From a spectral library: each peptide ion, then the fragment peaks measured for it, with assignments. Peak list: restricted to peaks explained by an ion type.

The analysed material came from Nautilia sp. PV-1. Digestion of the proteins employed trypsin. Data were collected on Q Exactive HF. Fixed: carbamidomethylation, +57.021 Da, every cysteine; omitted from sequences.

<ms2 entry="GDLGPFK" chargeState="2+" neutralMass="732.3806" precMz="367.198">
<masses>120.081 127.087 129.102 130.086 145.061 147.113 155.081 171.113 173.056 201.123 217.133 229.118 245.128 268.165 276.171 294.181 302.149 373.222 391.233 430.245 448.255 561.339</masses>
<heights>0.111 0.113 0.146 0.131 0.160 0.272 0.192 0.047 0.179 0.172 0.167 0.035 0.098 0.043 0.038 0.152 0.099 0.042 0.404 0.040 1.000 0.432</heights>
<ann>"immonium F" "GP-CO internal" "y1-H2O" "y1-NH3" "a2" "y1" "GP internal" "LG internal" "b2" "DL-CO internal" "PF-CO internal" "DL internal" "PF internal" "LGP internal" "y2-H2O" "y2" "GPF internal" "y3-H2O" "y3" "y4-H2O" "y4" "y5"</ann>
</ms2>
Conf.: 99%

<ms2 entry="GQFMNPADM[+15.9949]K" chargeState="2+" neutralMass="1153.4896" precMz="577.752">
<masses>129.102 130.086 147.112 169.060 186.087 294.147 333.154 409.174 513.266 627.309 691.306 758.348 822.350 905.417 969.418</masses>
<heights>0.666 0.353 1.000 0.405 0.786 0.382 0.170 0.167 0.379 0.120 0.123 0.165 0.125 0.204 0.186</heights>
<ann>"y1-H2O" "y1-NH3" "y1" "b2-NH3" "b2" "y2" "b3" "y3" "y5-CH4SO" "y6-CH4SO" "y6" "y7-CH4SO" "y7" "y8-CH4SO" "y8"</ann>
</ms2>
Conf.: 98%

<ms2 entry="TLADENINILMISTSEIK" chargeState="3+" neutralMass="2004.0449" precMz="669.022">
<masses>129.102 130.086 147.113 187.144 200.139 215.139 228.134 242.186 260.197 357.175 476.272 577.317 644.289 664.352 777.434 854.390 871.410 908.475 984.497 1021.561 1134.643</masses>
<heights>0.337 0.137 0.379 0.744 0.484 0.342 0.299 0.087 0.230 0.121 0.144 0.235 0.219 0.834 0.719 0.119 0.244 1.000 0.337 0.510 0.109</heights>
<ann>"y1-H2O" "y1-NH3" "y1" "a2" "NI-CO internal" "b2" "NI internal" "y2-H2O" "y2" "ENI internal" "y4" "y5" "b6" "y6" "y7" "b8-NH3" "b8" "y8" "b9" "y9" "y10"</ann>
</ms2>
Conf.: 99%

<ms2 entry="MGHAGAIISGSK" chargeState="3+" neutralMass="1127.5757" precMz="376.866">
<masses>104.053 110.071 129.102 130.086 147.112 167.092 195.087 201.123 216.134 234.144 291.165 326.127 337.161 360.187 454.184 491.281 497.228 525.223 610.312 638.306</masses>
<heights>0.234 0.301 1.000 0.443 0.723 0.070 0.156 0.083 0.190 0.395 0.338 0.091 0.062 0.165 0.086 0.660 0.302 0.840 0.164 0.437</heights>
<ann>"immonium M" "immonium H" "y1-H2O" "y1-NH3" "y1" "GH-CO internal" "GH internal" "IS internal" "y2-H2O" "y2" "y3" "b3" "HAGA internal" "y4-H2O" "b5" "y5" "a6" "b6" "a7" "b7"</ann>
</ms2>
Conf.: 99%